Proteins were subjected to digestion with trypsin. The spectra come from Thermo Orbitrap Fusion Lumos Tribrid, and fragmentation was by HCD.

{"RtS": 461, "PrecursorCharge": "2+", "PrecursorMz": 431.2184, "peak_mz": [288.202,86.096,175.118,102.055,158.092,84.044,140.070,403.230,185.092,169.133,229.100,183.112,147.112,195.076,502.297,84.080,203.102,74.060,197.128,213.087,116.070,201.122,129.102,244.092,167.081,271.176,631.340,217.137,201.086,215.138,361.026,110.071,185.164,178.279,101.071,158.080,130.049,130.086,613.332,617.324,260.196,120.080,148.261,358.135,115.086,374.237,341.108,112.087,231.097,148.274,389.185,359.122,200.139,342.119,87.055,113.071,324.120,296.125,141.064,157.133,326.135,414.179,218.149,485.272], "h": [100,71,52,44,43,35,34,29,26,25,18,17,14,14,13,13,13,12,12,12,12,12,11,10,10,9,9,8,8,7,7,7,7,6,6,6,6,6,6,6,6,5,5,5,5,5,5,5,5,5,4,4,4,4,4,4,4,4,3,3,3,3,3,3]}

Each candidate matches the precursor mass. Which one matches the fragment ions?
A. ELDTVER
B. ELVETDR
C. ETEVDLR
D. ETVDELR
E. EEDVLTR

Option: C; peptide: ETEVDLR. For the b and y ions, the match counts are 2 for A, 1 for B, 6 for C, 4 for D and 1 for E.

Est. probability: 98%
Interpreted peaks:
- 74.060: imm T
- 84.044: imm E-18
- 86.096: imm L/I
- 102.055: a1
- 112.087: imm R-17
- 158.092: y1-17
- 175.118: y1
- 203.102: a2
- 213.087: b2-18
- 231.097: b2
- 271.176: y2-17
- 288.202: y2
- 403.230: y3
- 485.272: y4-17
- 502.297: y4
- 613.332: y5-18
- 631.340: y5